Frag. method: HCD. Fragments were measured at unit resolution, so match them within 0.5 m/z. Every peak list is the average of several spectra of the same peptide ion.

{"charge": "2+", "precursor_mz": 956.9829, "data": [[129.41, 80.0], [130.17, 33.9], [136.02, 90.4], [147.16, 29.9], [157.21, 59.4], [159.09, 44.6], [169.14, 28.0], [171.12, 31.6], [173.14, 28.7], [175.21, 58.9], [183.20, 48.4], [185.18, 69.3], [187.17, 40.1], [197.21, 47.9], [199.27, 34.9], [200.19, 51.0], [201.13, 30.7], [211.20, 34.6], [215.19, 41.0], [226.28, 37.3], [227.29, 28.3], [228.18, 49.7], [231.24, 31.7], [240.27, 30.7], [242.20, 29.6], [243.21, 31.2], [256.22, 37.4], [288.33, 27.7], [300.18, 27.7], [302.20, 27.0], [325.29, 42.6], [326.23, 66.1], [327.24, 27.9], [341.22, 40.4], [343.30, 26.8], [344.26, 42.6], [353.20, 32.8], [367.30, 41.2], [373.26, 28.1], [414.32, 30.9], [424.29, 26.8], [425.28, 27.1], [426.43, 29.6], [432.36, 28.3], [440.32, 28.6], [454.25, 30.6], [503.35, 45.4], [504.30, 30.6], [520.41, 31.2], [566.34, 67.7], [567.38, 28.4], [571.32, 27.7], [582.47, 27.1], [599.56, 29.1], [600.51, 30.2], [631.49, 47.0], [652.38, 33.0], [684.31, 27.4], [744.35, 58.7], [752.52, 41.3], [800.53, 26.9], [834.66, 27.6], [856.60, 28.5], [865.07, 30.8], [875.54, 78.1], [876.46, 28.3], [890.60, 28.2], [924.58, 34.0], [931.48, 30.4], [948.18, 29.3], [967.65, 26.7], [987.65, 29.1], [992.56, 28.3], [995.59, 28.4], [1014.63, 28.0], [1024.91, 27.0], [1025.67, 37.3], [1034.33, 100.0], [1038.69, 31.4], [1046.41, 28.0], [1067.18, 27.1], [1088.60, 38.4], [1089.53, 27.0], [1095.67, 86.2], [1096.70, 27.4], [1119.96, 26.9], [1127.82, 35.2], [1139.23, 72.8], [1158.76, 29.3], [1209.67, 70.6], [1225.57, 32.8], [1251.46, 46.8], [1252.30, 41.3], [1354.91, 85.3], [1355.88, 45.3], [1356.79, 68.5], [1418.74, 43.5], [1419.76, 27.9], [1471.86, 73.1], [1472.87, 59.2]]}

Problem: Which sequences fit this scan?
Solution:
#1 AIASVDFNGYMLQAGSLR	99%

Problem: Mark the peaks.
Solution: 175.21 -> y1 | 288.33 -> y2 | 432.36 -> y4 | 503.35 -> y5 | 631.49 -> y6 | 1038.69 -> y9 | 1095.67 -> y10 | 1209.67 -> y11 | 1356.79 -> y12 | 1471.86 -> y13 | 865.07 -> y16²⁺ | 185.18 -> b2 | 256.22 -> b3 | 343.30 -> b4 | 325.29 -> b4-H2O | 424.29 -> b5-H2O | 425.28 -> b5-NH3 | 800.53 -> b8-H2O | 228.18 -> a3 | 157.21 -> a2 or y1-H2O | 875.54 -> y8 or b9 | 948.18 -> p-H2O²⁺ | 136.02 -> imm Y | 1096.70 -> y10 M+1 | 1472.87 -> y13 M+1

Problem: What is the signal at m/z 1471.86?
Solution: At m/z 1471.86: y13, corresponding to the last 13 residues (DFNGYMLQAGSLR), charge 1+.

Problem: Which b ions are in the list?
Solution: b2, b3 and b4.